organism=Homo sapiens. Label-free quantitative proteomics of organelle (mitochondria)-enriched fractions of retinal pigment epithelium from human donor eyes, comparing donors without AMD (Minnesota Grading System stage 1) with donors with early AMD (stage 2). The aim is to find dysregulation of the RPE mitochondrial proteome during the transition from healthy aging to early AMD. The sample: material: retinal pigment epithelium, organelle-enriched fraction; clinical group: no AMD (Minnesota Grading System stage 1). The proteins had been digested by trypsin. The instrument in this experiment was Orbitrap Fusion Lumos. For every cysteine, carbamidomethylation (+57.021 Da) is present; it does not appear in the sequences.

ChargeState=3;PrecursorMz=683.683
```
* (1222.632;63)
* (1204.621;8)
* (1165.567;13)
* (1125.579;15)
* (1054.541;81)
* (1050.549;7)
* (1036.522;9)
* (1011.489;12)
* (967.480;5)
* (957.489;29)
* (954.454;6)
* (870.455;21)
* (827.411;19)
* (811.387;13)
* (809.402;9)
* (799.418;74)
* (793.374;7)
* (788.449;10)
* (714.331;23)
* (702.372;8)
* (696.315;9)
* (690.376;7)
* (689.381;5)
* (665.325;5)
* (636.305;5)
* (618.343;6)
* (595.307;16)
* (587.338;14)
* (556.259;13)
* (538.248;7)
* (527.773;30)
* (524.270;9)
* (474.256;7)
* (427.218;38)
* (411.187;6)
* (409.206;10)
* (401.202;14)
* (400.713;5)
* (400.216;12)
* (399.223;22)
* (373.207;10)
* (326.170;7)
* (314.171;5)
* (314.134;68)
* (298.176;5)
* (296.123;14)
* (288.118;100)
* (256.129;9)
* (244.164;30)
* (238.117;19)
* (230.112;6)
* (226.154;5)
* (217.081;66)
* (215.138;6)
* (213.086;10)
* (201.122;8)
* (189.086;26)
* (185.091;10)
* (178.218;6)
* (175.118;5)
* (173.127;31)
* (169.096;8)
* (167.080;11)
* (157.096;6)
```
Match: SEALPTDLPAPSAPDLTEPK
Estimated probability: 99%
Chemical formula: C90H145N21O33
Theoretical neutral mass: 2048.0314 Da
Share of listed intensity explained: 81%
From protein: Glucosidase 2 subunit beta (PRKCSH, P14314)
Stretches of unproven order: S1-E2, P5-D7, P19-K20
Fragment assignments: 157.096 -> int. PS-CO | 167.080 -> int. PS-H2O | 169.096 -> int. PA | 185.091 -> int. PS | 189.086 -> a2 | 213.086 -> int. PD | 215.138 -> int. LT | 217.081 -> b2 | 226.154 -> y2-H2O | 238.117 -> int. APS-H2O | 244.164 -> y2 | 256.129 -> int. APS | 288.118 -> b3 | 296.123 -> int. PTD-H2O | 314.134 -> int. PTD | 314.171 -> int. EAL | 326.170 -> int. DLP | 373.207 -> y3 | 400.216 -> y7++ | 401.202 -> b4 | 427.218 -> y8-NH3++ | 474.256 -> y4 | 524.270 -> int. PTDLP | 527.773 -> y10++ | 556.259 -> int. PDLTE | 587.338 -> y5 | 595.307 -> int. PTDLPA | 696.315 -> b7-H2O | 702.372 -> y6 | 714.331 -> b7 | 799.418 -> y7 | 809.402 -> b8-H2O | 827.411 -> b8 | 870.455 -> y8 | 957.489 -> y9 | 1036.522 -> y10-H2O | 1054.541 -> y10 | 1125.579 -> y11 | 1204.621 -> y12-H2O | 1222.632 -> y12